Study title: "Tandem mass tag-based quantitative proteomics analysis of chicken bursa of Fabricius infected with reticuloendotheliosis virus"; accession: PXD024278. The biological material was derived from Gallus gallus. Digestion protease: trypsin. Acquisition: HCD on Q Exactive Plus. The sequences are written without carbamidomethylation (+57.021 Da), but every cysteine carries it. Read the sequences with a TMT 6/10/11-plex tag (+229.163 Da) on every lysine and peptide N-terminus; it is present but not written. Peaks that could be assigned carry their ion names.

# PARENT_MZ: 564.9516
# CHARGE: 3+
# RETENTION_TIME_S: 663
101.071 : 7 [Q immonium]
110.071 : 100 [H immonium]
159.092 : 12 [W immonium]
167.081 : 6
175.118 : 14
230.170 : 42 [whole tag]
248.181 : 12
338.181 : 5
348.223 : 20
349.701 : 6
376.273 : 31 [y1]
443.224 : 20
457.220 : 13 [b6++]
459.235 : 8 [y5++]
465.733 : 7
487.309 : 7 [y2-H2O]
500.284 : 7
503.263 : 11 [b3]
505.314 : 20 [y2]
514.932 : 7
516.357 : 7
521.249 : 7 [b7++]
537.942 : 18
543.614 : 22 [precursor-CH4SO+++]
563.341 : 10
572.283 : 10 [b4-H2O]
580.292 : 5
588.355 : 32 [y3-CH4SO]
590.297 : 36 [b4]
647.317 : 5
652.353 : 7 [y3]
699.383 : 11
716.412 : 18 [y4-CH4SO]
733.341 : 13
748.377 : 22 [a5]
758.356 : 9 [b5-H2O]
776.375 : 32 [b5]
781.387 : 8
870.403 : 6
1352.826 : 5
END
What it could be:
1. DSASWHQM(ox)EK, probability 99%
PTMs: oxidation on M8 | Formula: C67[13C]8H115N17[15N]2O23S | Monoisotopic mass: 1691.8343 Da | Precursor mass error: -0.8 ppm | Explained intensity: 70% | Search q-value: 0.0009 | Organism: Gallus gallus | Order not fixed by the main ion series: D1-A3